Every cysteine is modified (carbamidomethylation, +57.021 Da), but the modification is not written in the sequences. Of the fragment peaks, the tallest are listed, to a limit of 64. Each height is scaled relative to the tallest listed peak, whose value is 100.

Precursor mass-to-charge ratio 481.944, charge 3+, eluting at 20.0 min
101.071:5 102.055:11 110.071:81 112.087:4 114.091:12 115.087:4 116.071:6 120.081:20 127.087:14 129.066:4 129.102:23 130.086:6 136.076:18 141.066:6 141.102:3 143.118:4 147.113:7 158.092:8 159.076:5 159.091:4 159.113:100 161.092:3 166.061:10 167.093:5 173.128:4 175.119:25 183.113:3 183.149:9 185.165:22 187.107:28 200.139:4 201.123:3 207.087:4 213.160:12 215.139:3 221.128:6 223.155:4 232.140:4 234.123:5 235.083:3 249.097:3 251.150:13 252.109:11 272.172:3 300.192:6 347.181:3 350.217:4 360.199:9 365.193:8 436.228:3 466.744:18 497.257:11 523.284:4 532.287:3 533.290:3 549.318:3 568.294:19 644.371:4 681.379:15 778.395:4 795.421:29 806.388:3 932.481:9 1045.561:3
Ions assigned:
y1+: 175.12
y2+: 232.14
y3+: 360.20
y4+: 497.26
y5+: 568.29
y6+: 681.38
y7+: 795.42
y8+: 932.48
y8++: 466.74
y9+: 1045.56
y9++: 523.28
b2+: 187.11
b3+: 300.19
y1-NH3+: 158.09
y7-NH3+: 778.40
a2+: 159.11
internal VL-CO: 185.17
internal VL: 213.16
internal IH-CO: 223.16
internal IH: 251.15
internal HN: 252.11
internal VIH: 350.22
internal IHN: 365.19
internal HNIA: 436.23
imm. Q: 101.07
imm. H: 110.07
imm. R-NH3: 112.09
Match: SVLVIHNIAHQGR
Confidence in the match: 0.99
Alternative assignments: none close
Mods: none
Calculated monoisotopic mass: 1442.8106 Da
Matched intensity: 66%
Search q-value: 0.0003
Observed mass: 1442.810 Da

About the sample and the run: The enzyme used for digestion was trypsin. Fragmentation = HCD.